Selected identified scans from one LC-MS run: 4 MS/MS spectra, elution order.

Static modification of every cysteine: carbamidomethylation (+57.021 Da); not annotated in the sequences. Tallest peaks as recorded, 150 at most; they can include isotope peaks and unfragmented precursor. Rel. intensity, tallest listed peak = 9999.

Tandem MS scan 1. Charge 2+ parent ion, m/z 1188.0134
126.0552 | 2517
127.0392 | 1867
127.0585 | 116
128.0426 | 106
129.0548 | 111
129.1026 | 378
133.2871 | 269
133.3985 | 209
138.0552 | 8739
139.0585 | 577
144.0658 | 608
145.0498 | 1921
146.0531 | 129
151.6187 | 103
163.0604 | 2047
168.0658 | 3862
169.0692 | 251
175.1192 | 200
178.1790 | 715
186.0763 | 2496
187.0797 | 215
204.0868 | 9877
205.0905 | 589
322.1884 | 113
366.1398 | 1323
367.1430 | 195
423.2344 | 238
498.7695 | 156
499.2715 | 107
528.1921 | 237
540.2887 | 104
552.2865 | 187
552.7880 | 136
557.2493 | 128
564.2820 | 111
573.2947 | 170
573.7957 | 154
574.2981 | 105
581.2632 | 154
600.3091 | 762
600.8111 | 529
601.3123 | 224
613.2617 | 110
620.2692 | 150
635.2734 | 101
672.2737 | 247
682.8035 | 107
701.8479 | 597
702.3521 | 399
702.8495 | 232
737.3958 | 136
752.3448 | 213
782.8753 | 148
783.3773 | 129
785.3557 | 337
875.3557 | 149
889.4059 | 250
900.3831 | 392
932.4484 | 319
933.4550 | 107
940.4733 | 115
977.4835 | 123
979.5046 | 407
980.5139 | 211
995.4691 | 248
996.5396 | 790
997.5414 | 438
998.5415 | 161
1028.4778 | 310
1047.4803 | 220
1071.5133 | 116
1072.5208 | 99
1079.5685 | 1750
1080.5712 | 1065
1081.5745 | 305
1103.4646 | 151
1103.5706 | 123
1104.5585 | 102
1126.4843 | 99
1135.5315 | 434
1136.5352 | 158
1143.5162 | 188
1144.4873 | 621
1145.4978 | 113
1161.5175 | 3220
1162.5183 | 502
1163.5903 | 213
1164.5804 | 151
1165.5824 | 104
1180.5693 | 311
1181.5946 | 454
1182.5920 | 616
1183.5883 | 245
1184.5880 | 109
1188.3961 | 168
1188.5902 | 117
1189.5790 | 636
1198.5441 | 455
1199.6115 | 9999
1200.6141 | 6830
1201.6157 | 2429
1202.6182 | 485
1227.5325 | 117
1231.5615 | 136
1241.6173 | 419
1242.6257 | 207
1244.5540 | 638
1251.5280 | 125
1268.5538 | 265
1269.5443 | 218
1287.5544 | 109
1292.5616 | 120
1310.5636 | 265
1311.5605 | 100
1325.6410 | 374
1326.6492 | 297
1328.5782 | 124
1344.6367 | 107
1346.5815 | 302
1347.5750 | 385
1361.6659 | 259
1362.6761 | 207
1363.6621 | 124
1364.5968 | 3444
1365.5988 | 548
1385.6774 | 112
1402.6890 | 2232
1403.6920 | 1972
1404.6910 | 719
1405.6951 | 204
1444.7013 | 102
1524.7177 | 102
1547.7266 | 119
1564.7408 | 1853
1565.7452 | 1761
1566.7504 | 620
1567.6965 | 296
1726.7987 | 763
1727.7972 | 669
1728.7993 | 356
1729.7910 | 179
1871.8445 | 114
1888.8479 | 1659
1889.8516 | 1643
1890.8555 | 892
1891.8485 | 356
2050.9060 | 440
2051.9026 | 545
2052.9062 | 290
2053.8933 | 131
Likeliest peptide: KMSN[Glycan:HexNAc2Hex6]ITFR (prob. 0.90)
Fragment matches:
- 175.1192: y1
- 322.1884: y2
- 423.2344: y3
- 737.3958: y6
- 138.0552: ox HexNAc fragment
- 144.0658: ox HexNAc fragment
- 168.0658: ox HexNAc-2H2O
- 186.0763: ox HexNAc-H2O
- 204.0868: ox HexNAc
- 366.1398: ox HexHexNAc
- 498.7695: Y0 2+
- 528.1921: ox Hex2HexNAc
- 600.3091: Y1 2+
- 701.8479: Y2 2+
- 782.8753: Y3 2+
- 996.5396: Y0
- 1199.6115: Y1
- 1402.6890: Y2
- 1564.7408: Y3
- 1726.7987: Y4
- 1888.8479: Y5
- 139.0585: ox HexNAc fragment isotope
- 169.0692: ox HexNAc-2H2O isotope
- 187.0797: ox HexNAc-H2O isotope
- 205.0905: ox HexNAc isotope
- 367.1430: ox HexHexNAc isotope
- 499.2715: Y0 2+ isotope
- 600.8111: Y1 2+ isotope
- 601.3123: Y1 2+ 2nd isotope
- 702.3521: Y2 2+ isotope
- 702.8495: Y2 2+ 2nd isotope
- 783.3773: Y3 2+ isotope
- 997.5414: Y0 isotope
- 998.5415: Y0 2nd isotope
- 1200.6141: Y1 isotope
- 1201.6157: Y1 2nd isotope
- 1202.6182: Y1 3rd isotope
- 1403.6920: Y2 isotope
- 1404.6910: Y2 2nd isotope
- 1405.6951: Y2 3rd isotope
- 1565.7452: Y3 isotope
- 1566.7504: Y3 2nd isotope
- 1727.7972: Y4 isotope
- 1728.7993: Y4 2nd isotope
- 1729.7910: Y4 3rd isotope
- 1889.8516: Y5 isotope
- 1890.8555: Y5 2nd isotope
- 1891.8485: Y5 3rd isotope

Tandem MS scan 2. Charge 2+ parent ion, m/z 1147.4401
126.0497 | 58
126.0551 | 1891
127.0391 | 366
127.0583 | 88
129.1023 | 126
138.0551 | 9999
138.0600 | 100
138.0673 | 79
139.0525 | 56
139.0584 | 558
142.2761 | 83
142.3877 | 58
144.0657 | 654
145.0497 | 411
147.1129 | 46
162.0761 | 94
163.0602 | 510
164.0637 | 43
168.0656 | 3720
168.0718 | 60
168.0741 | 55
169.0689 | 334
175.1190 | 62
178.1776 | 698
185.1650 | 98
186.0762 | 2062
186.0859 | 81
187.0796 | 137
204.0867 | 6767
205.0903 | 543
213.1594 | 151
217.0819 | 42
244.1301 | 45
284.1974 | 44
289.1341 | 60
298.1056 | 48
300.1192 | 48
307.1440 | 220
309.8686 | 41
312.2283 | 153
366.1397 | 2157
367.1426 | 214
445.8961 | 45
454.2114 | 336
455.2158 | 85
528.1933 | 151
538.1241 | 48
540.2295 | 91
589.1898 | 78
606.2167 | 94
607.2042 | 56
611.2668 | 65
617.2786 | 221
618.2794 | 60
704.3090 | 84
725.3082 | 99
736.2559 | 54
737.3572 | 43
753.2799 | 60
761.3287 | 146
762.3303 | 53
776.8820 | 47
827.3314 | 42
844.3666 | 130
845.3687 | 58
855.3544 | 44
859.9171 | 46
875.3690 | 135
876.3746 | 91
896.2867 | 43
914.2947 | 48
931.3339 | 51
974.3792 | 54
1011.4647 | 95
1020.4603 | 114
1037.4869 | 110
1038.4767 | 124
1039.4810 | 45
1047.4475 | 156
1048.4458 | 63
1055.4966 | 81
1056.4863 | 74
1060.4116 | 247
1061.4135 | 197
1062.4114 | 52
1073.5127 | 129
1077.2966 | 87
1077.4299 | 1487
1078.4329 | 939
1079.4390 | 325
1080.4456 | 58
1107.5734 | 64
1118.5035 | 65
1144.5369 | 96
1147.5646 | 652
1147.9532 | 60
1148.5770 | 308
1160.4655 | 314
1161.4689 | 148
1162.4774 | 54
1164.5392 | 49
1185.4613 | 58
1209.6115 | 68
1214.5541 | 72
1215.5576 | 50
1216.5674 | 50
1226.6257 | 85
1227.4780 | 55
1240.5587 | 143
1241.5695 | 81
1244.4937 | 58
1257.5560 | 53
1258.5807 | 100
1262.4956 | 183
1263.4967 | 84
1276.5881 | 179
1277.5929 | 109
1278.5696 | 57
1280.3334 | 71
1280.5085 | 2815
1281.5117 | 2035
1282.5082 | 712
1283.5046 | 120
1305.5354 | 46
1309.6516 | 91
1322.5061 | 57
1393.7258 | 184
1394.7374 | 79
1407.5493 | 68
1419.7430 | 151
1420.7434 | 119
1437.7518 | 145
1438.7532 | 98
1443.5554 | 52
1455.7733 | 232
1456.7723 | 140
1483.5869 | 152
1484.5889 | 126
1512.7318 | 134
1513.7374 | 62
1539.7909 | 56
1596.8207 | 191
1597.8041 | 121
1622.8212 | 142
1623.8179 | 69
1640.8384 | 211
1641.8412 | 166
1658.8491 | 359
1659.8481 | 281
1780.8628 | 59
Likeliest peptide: SDNGSYFCK carrying about 1216 Da of N-glycan of unsettled composition (prob. 0.90)
Fragment matches:
- 307.1440: y2
- 454.2114: y3
- 617.2786: y4
- 761.3287: y6
- 875.3690: y7
- 129.1023: y1-H2O
- 289.1341: y2-H2O
- 138.0551: ox HexNAc fragment
- 144.0657: ox HexNAc fragment
- 168.0656: ox HexNAc-2H2O
- 186.0762: ox HexNAc-H2O
- 204.0867: ox HexNAc
- 366.1397: ox HexHexNAc
- 528.1933: ox Hex2HexNAc
- 1077.4299: Y0
- 1280.5085: Y1
- 1483.5869: Y2
- 169.0689: ox HexNAc-2H2O isotope
- 187.0796: ox HexNAc-H2O isotope
- 205.0903: ox HexNAc isotope
- 367.1426: ox HexHexNAc isotope
- 455.2158: y3 isotope
- 618.2794: y4 isotope
- 762.3303: y6 isotope
- 876.3746: y7 isotope
- 1078.4329: Y0 isotope
- 1079.4390: Y0 2nd isotope
- 1080.4456: Y0 3rd isotope
- 1281.5117: Y1 isotope
- 1282.5082: Y1 2nd isotope
- 1283.5046: Y1 3rd isotope
- 1484.5889: Y2 isotope

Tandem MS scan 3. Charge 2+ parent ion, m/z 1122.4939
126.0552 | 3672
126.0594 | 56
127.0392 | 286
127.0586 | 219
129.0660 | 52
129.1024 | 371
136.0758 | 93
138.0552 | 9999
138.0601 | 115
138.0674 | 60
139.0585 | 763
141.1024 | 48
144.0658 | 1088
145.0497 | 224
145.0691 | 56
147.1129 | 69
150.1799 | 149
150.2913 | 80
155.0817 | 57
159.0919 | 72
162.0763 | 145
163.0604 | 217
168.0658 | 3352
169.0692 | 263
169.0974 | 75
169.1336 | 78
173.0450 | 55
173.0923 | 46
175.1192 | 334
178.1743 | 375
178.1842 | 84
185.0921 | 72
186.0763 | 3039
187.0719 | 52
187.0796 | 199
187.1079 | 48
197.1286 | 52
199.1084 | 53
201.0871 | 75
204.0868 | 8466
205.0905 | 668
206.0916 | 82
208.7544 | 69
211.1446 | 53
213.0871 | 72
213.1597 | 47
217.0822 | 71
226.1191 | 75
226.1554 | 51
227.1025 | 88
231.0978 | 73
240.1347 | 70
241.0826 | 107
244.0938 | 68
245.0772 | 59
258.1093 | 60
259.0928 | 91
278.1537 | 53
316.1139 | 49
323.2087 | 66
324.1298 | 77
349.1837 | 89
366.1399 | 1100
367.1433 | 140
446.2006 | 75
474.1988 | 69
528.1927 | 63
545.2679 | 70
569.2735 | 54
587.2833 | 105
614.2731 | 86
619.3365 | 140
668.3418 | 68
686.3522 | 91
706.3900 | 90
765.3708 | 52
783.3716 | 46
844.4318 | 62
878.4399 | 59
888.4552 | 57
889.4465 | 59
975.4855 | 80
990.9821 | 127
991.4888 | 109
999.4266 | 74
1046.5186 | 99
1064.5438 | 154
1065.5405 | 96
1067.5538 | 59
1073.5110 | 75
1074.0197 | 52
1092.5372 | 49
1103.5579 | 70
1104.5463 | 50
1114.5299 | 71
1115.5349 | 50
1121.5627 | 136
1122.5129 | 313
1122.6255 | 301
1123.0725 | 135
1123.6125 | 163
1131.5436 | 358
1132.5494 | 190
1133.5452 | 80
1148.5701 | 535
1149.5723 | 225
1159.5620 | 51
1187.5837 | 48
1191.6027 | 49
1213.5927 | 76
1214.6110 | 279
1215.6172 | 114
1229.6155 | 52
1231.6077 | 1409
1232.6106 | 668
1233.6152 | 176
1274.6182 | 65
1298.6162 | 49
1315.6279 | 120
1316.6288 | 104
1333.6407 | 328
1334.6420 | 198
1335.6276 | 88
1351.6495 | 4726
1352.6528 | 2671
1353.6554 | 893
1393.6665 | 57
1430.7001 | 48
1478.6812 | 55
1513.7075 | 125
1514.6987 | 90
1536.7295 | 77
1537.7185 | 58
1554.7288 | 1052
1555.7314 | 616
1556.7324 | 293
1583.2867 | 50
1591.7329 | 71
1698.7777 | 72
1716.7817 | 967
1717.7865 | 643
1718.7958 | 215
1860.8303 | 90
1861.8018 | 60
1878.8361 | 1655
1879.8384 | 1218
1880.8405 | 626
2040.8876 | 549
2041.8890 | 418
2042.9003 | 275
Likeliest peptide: GTEWLVN[Glycan:HexNAc3Hex3]SSR (prob. 0.90)
Fragment matches:
- 175.1192: y1
- 587.2833: b5
- 138.0552: ox HexNAc fragment
- 144.0658: ox HexNAc fragment
- 168.0658: ox HexNAc-2H2O
- 186.0763: ox HexNAc-H2O
- 204.0868: ox HexNAc
- 366.1399: ox HexHexNAc
- 1148.5701: Y0
- 1351.6495: Y1
- 1554.7288: Y2
- 1716.7817: Y3
- 1878.8361: Y4
- 2040.8876: Y5
- 213.0871: int. TE-H2O
- 213.1597: int. LV
- 231.0978: int. TE
- 139.0585: ox HexNAc fragment isotope
- 145.0691: ox HexNAc fragment isotope
- 169.0692: ox HexNAc-2H2O isotope
- 187.0796: ox HexNAc-H2O isotope
- 205.0905: ox HexNAc isotope
- 206.0916: ox HexNAc 2nd isotope
- 367.1433: ox HexHexNAc isotope
- 1149.5723: Y0 isotope
- 1352.6528: Y1 isotope
- 1353.6554: Y1 2nd isotope
- 1555.7314: Y2 isotope
- 1556.7324: Y2 2nd isotope
- 1717.7865: Y3 isotope
- 1718.7958: Y3 2nd isotope
- 1879.8384: Y4 isotope
- 1880.8405: Y4 2nd isotope
- 2041.8890: Y5 isotope
- 2042.9003: Y5 2nd isotope

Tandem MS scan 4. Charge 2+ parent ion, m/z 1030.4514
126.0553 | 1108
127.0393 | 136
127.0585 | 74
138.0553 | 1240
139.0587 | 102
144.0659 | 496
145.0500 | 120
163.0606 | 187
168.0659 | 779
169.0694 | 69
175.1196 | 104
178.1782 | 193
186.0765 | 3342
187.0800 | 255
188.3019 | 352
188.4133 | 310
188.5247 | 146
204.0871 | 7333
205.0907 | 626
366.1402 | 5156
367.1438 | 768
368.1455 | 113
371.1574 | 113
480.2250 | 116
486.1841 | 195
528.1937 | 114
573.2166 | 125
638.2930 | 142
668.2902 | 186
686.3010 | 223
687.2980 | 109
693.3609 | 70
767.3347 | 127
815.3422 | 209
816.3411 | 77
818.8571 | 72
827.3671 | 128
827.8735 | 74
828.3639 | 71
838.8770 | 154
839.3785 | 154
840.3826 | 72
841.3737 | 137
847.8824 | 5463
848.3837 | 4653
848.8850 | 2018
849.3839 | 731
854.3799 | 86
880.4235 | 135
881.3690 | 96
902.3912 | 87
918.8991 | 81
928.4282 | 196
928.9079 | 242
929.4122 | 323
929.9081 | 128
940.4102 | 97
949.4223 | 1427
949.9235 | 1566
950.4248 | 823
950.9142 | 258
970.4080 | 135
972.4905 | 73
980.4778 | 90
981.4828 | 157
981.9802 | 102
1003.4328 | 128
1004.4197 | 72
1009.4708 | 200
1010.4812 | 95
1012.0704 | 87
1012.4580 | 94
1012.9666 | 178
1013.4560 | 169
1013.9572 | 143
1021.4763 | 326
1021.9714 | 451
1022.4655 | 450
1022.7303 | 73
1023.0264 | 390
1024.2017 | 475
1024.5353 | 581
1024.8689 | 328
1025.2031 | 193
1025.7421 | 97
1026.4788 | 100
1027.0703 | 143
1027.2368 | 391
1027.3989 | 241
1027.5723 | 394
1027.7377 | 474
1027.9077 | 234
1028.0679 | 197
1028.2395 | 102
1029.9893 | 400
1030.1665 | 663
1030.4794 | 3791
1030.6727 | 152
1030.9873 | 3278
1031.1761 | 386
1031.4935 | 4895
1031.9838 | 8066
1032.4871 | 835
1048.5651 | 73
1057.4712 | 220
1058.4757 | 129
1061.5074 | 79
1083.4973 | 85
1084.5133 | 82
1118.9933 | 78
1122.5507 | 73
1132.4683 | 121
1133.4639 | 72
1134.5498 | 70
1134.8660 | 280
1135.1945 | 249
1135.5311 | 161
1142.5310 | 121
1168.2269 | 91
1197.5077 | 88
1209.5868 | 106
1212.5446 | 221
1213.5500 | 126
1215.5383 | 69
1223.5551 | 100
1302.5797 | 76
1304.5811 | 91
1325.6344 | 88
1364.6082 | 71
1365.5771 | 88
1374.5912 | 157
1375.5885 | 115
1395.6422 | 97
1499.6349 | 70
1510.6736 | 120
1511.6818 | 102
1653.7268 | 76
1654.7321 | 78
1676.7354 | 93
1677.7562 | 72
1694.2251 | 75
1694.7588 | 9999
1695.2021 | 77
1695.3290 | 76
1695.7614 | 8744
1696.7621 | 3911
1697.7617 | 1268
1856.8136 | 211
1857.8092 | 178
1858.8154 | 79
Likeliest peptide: SPDADSIEIEGTSSMR and O-linked sugar of composition HexNAc1Hex1 (+365.132 Da), position not fixed by the fragments (prob. 0.90)
Fragment matches:
- 175.1196: y1
- 480.2250: y4
- 638.2930: y6
- 767.3347: y7
- 880.4235: y8
- 1009.4708: y9
- 1209.5868: y11
- 1510.6736: y14
- 371.1574: b4
- 486.1841: b5
- 573.2166: b6
- 686.3010: b7
- 815.3422: b8
- 928.4282: b9
- 1057.4712: b10
- 668.2902: b7-H2O
- 138.0553: ox HexNAc fragment
- 144.0659: ox HexNAc fragment
- 168.0659: ox HexNAc-2H2O
- 186.0765: ox HexNAc-H2O
- 204.0871: ox HexNAc
- 366.1402: ox HexHexNAc
- 847.8824: Y0 2+
- 949.4223: Y1 2+
- 1694.7588: Y0
- 139.0587: ox HexNAc fragment isotope
- 169.0694: ox HexNAc-2H2O isotope
- 187.0800: ox HexNAc-H2O isotope
- 205.0907: ox HexNAc isotope
- 367.1438: ox HexHexNAc isotope
- 368.1455: ox HexHexNAc 2nd isotope
- 687.2980: b7 isotope
- 816.3411: b8 isotope
- 848.3837: Y0 2+ isotope
- 848.8850: Y0 2+ 2nd isotope
- 849.3839: Y0 2+ 3rd isotope
- 949.9235: Y1 2+ isotope
- 950.4248: Y1 2+ 2nd isotope
- 1010.4812: y9 isotope
- 1058.4757: b10 isotope
- 1511.6818: y14 isotope
- 1695.7614: Y0 isotope
- 1696.7621: Y0 2nd isotope
- 1697.7617: Y0 3rd isotope

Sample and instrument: Recorded for this sample: organism: Mus musculus; material: brain; treatment: sialidase. Enzymatic digestion was performed using trypsin. The mass spectrometer used was Orbitrap Fusion Lumos, with HCD as the fragmentation method.